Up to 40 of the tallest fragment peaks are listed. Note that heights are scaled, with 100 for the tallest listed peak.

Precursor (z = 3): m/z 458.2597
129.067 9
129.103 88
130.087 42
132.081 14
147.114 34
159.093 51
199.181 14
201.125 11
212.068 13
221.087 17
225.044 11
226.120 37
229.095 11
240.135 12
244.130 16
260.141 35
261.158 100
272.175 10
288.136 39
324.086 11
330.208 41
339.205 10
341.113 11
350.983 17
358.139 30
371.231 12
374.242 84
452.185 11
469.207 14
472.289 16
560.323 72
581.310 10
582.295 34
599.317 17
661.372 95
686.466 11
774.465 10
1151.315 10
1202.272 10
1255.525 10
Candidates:
- NNEKLITWLNK: 0.99
Formula: C62H101N17O18
Monoisotopic mass: 1371.7510 Da
Precursor error: +4.5 ppm
Cleavages seen: 8 of 10
Taxon: Homo sapiens
Measured neutral mass: 1371.757 Da
Order not fixed by the main ion series: K4-L5
Fragment ions: y1-H2O = 129.103, y1-NH3 = 130.087, y1 = 147.114, imm(W) = 159.093, b2-NH3 = 212.068, b2 = 229.095, y2-NH3 = 244.130, internal TW-CO = 260.141, y2 = 261.158, internal TW = 288.136, b3-NH3 = 341.113, b3 = 358.139, internal EKL = 371.231, y3 = 374.242, b4-NH3 = 469.207, y4 = 560.323, b5-H2O = 581.310, b5-NH3 = 582.295, b5 = 599.317, y5 = 661.372

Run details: The sample comes from Homo sapiens. Protein cleavage by trypsin. Fragmentation type: HCD.